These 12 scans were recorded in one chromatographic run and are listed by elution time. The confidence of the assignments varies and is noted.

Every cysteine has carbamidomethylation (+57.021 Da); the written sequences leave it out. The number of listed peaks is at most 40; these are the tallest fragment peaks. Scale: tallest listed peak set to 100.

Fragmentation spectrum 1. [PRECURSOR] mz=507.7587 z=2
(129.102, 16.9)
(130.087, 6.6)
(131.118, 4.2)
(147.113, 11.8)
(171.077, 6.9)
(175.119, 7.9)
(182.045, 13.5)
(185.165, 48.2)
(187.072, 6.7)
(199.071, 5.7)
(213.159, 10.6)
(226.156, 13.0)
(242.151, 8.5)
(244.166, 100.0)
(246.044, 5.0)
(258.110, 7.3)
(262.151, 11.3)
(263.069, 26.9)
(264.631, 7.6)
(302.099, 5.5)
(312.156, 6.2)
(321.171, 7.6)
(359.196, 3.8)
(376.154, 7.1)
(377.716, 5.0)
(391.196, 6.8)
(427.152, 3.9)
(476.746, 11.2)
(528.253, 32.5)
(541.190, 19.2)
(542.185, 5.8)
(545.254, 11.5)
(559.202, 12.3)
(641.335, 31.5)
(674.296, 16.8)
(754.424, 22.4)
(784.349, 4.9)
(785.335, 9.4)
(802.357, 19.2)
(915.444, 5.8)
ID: VLQEGEDPK - 99%
Explained peaks: {"129.102": "y1-H2O", "130.087": "y1-NH3", "147.113": "y1", "185.165": "a2", "187.072": "internal-EG", "213.159": "b2", "226.156": "y2-H2O", "242.151": "internal-LQ", "244.166": "y2", "258.110": "internal-QE", "302.099": "internal-GED", "359.196": "y3", "545.254": "y5", "674.296": "y6", "784.349": "y7-H2O", "785.335": "y7-NH3", "802.357": "y7", "915.444": "y8"}
Looks chimeric with: DM[+15.9949]IIHESR, charge 2, m/z 508.74; its peaks: y1 175.119, y2 262.151, b2 263.069, b3 376.154, y3 391.196, y4 528.253, y5 641.335, y6 754.424

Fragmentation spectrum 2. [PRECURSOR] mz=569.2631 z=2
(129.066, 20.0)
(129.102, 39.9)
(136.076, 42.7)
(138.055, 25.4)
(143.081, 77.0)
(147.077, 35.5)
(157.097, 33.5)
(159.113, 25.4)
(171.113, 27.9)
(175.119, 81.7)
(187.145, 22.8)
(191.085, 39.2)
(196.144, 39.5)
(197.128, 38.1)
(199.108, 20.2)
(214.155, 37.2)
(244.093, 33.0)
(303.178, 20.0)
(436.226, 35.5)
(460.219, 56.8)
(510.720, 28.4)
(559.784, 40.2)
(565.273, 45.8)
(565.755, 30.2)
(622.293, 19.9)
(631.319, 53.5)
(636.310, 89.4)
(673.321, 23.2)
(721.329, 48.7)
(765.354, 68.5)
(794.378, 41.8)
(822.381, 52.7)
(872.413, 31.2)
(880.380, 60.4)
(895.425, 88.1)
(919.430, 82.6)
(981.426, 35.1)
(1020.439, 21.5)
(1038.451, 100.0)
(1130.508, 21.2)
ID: VGTDEAEFNR - 99%
Explained peaks: {"129.102": "a2", "157.097": "b2", "175.119": "y1", "436.226": "y3", "510.720": "y9-H2O 2+", "565.273": "y4", "636.310": "y5", "765.354": "y6", "880.380": "y7", "981.426": "y8", "1020.439": "y9-H2O", "1038.451": "y9"}

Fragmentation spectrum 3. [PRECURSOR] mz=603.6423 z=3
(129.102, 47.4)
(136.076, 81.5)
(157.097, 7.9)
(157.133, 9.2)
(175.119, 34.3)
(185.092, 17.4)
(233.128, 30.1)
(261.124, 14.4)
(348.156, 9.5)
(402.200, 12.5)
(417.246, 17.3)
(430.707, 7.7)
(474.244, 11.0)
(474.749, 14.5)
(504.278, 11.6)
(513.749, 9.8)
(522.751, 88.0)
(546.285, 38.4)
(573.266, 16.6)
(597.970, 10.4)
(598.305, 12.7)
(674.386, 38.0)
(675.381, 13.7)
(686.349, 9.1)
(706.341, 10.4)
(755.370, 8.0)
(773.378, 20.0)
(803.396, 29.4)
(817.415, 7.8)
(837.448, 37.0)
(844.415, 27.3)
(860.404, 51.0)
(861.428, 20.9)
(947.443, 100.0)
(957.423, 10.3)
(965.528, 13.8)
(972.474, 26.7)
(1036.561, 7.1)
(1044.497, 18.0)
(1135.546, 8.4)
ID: ASREELSAQYKELER - 99%
Explained peaks: {"136.076": "Y immonium", "175.119": "y1", "417.246": "y3", "474.244": "y7-H2O 2+", "474.749": "y7-NH3 2+", "546.285": "y4", "573.266": "b5", "597.970": "prec-NH3 3+", "598.305": "prec-NH3 3+ isotope", "674.386": "y5", "686.349": "b6", "755.370": "b7-H2O", "773.378": "b7", "817.415": "y13-NH3 2+", "837.448": "y6", "844.415": "b8", "972.474": "b9", "1135.546": "b10"}
Looks chimeric with: YPSGPSDSLER, charge 2, m/z 604.28; its peaks: b2 261.124, b3 348.156, y4 504.278, y6 706.341, y7 803.396, y9 947.443, y10 1044.497

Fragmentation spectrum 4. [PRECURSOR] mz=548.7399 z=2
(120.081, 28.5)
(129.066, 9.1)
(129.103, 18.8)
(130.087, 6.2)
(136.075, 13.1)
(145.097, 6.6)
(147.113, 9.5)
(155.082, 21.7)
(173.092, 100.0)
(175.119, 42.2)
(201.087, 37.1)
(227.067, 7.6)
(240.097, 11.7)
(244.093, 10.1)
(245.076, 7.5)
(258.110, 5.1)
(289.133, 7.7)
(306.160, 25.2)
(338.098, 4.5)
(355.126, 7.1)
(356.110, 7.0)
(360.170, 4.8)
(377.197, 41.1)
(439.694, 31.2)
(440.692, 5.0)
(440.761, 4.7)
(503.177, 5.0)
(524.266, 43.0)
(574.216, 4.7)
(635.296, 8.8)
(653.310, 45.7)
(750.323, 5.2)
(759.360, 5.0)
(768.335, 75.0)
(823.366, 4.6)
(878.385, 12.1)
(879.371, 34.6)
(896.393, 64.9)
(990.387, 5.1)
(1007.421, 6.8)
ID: AEQDEFAMR - 99%
Explained peaks: {"120.081": "F immonium", "173.092": "a2", "175.119": "y1", "201.087": "b2", "227.067": "internal-DE-H2O", "240.097": "internal-EQ-H2O", "244.093": "internal-QD", "245.076": "internal-DE", "258.110": "internal-EQ", "289.133": "y2-NH3", "306.160": "y2", "360.170": "y3-NH3", "377.197": "y3", "439.694": "y7-H2O 2+", "524.266": "y4", "635.296": "y5-H2O", "653.310": "y5", "750.323": "y6-H2O", "768.335": "y6", "878.385": "y7-H2O", "879.371": "y7-NH3", "896.393": "y7", "1007.421": "y8-H2O"}

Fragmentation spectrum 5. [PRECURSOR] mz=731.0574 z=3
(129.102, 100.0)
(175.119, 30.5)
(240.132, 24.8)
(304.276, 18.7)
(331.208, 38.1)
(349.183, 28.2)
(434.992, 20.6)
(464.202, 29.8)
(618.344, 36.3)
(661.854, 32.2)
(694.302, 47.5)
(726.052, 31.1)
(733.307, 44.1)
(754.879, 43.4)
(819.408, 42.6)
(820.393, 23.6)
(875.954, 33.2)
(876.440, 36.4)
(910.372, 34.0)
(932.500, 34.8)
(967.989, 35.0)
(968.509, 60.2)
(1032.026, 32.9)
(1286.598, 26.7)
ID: KQALLEADVGAHQDRIDGVR - 90%
Explained peaks: {"175.119": "y1", "240.132": "b2-NH3", "331.208": "y3", "661.854": "y12 2+", "754.879": "y14 2+", "819.408": "y15 2+", "875.954": "y16 2+", "932.500": "y17 2+", "967.989": "y18 2+", "1032.026": "y19 2+"}

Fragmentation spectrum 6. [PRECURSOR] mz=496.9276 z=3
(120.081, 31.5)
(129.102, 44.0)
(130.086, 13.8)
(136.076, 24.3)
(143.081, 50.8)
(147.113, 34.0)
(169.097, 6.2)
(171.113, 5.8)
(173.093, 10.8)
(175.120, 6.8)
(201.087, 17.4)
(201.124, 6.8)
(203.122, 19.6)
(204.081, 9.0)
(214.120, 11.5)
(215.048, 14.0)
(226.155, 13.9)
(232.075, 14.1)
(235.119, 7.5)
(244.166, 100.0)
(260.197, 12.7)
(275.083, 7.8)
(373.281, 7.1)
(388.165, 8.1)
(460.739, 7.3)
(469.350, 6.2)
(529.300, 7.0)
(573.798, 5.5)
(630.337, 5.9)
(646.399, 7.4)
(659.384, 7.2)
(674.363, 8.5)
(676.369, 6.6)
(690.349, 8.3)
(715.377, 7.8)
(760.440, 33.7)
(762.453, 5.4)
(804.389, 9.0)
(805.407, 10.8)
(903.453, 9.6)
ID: AAAEVNKEFGLDPK - 99%
Explained peaks: {"120.081": "F immonium", "129.102": "y1-H2O", "130.086": "y1-NH3", "143.081": "b2", "147.113": "y1", "171.113": "internal-GL", "173.093": "internal-AE-CO", "201.087": "internal-AE", "214.120": "b3", "226.155": "y2-H2O", "244.166": "y2", "529.300": "y5", "676.369": "y6", "805.407": "y7"}

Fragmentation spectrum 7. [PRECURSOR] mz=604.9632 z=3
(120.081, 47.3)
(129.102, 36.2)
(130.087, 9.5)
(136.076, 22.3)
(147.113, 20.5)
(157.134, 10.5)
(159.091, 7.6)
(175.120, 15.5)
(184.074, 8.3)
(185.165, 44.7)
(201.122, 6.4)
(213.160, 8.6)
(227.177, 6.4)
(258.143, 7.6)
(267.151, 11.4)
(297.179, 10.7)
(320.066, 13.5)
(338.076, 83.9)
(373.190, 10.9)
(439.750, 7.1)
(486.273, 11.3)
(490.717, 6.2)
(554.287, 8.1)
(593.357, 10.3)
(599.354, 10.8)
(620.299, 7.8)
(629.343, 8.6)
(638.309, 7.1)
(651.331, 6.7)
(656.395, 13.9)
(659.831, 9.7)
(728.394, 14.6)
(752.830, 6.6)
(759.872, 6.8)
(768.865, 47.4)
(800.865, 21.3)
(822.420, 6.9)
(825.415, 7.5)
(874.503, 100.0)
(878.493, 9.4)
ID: VISM[+15.9949]QMGGDLGDVYRR - 50%; VISMQM[+15.9949]GGDLGDVYRR - 40%
The peaks do not settle the modification site.
Explained peaks for the leading candidate: {"136.076": "Y immonium", "175.120": "y1", "185.165": "a2", "213.160": "b2", "297.179": "y4 2+", "439.750": "y7 2+", "554.287": "y10 2+", "593.357": "y4", "768.865": "y14-CH4SO 2+", "800.865": "y14 2+", "878.493": "y7"}

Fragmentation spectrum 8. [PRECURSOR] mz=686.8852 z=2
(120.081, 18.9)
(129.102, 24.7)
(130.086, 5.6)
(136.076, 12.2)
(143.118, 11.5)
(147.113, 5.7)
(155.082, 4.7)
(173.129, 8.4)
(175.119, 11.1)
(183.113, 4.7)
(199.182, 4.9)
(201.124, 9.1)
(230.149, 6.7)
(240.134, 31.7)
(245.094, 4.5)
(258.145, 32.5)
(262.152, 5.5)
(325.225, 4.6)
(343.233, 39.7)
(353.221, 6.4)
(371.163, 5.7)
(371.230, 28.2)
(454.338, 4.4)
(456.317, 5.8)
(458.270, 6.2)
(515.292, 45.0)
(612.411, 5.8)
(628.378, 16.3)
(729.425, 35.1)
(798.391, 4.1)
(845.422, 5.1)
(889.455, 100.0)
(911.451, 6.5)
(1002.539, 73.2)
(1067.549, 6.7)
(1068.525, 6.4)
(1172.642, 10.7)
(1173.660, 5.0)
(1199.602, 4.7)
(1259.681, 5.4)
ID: LSGIICTIGPVSR - 99%
Explained peaks: {"155.082": "internal-GP", "173.129": "a2", "175.119": "y1", "183.113": "b2-H2O", "201.124": "b2", "230.149": "a3", "240.134": "b3-H2O", "258.145": "b3", "262.152": "y2", "343.233": "a4", "353.221": "b4-H2O", "371.230": "b4", "458.270": "y4", "515.292": "y5", "628.378": "y6", "729.425": "y7", "889.455": "y8", "1002.539": "y9", "1172.642": "y11", "1259.681": "y12"}

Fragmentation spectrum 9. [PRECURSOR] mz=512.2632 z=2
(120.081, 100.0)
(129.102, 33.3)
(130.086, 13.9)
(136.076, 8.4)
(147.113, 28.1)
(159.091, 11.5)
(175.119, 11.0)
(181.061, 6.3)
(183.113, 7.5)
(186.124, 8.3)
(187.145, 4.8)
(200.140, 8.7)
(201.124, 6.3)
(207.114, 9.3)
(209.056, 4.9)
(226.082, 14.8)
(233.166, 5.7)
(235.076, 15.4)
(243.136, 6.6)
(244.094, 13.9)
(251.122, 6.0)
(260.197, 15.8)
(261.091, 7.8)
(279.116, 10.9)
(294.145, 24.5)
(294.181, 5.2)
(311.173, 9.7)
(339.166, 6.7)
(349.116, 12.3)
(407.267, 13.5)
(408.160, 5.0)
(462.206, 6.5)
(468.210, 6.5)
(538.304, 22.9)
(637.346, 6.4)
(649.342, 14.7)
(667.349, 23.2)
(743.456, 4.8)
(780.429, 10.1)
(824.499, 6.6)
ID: ENIEMFLK - 99%
Explained peaks: {"120.081": "F immonium", "129.102": "y1-H2O", "130.086": "y1-NH3", "147.113": "y1", "226.082": "b2-H2O", "243.136": "internal-IE", "244.094": "b2", "251.122": "internal-MF-CO", "260.197": "y2", "261.091": "internal-EM", "279.116": "internal-MF", "339.166": "b3-H2O", "407.267": "y3", "408.160": "internal-EMF", "468.210": "b4-H2O", "538.304": "y4", "649.342": "y5-H2O", "667.349": "y5", "780.429": "y6"}

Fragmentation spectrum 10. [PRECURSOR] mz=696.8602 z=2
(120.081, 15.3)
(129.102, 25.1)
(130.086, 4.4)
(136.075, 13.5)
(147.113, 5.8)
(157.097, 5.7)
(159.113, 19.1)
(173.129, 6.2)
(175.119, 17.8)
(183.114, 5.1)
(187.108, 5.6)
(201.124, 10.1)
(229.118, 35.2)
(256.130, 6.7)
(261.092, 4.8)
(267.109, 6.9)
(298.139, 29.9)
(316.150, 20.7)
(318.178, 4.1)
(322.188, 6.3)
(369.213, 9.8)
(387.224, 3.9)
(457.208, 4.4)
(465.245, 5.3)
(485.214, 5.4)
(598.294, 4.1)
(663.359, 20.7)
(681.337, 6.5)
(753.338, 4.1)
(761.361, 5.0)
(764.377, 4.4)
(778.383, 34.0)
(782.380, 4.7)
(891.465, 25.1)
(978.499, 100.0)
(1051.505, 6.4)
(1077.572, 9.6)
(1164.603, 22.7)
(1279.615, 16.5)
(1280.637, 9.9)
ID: IDSVSIDNNIFR - 99%
Explained peaks: {"120.081": "F immonium", "159.113": "internal-SV-CO", "175.119": "y1", "187.108": "internal-SV", "201.124": "a2", "229.118": "b2", "298.139": "b3-H2O", "316.150": "b3", "322.188": "y2", "387.224": "internal-SVSI", "663.359": "y5", "761.361": "y6-NH3", "778.383": "y6", "891.465": "y7", "978.499": "y8", "1077.572": "y9", "1164.603": "y10", "1279.615": "y11"}

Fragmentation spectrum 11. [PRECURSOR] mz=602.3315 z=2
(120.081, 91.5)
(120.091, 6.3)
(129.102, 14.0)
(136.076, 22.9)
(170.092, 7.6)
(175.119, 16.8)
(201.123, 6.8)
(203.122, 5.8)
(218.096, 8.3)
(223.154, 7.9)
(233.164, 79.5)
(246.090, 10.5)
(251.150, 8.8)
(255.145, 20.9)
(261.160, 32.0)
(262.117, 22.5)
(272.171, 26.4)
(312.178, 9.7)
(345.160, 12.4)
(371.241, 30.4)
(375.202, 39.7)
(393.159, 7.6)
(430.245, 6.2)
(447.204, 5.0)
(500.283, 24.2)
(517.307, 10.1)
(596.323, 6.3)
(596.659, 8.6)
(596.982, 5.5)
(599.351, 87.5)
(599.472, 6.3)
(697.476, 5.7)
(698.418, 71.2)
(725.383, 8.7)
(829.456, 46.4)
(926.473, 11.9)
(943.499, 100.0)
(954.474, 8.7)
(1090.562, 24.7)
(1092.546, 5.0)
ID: IFNMVVEVPR - 99%
Explained peaks: {"120.081": "F immonium", "175.119": "y1", "218.096": "internal-NM-CO", "233.164": "a2", "246.090": "internal-NM", "255.145": "y2-NH3", "261.160": "b2", "262.117": "internal-FN", "272.171": "y2", "345.160": "internal-NMV", "371.241": "y3", "375.202": "b3", "393.159": "internal-FNM", "500.283": "y4", "599.351": "y5", "698.418": "y6", "829.456": "y7", "926.473": "y8-NH3", "943.499": "y8", "1090.562": "y9"}

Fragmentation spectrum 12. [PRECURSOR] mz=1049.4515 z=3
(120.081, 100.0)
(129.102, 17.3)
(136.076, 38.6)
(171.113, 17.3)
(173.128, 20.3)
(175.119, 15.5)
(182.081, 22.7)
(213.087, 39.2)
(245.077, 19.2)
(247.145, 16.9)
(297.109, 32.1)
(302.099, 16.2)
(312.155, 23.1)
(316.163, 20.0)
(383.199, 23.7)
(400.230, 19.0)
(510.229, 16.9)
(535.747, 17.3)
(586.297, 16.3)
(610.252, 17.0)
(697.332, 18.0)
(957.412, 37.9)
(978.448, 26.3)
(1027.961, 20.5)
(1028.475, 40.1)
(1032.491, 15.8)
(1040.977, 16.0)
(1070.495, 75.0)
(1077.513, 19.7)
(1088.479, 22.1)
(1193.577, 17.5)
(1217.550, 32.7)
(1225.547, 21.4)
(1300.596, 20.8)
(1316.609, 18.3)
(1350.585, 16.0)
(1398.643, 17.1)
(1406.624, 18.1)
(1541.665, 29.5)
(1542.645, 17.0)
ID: EDLAALEKDYEEVGLDTVADDDEQGEDY - 60%
Explained peaks: {"136.076": "Y immonium", "182.081": "y1", "245.077": "b2", "297.109": "y2", "1350.585": "y24-H2O 2+", "1406.624": "b12"}

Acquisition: enzyme=trypsin. The instrument in this experiment was Q Exactive HF.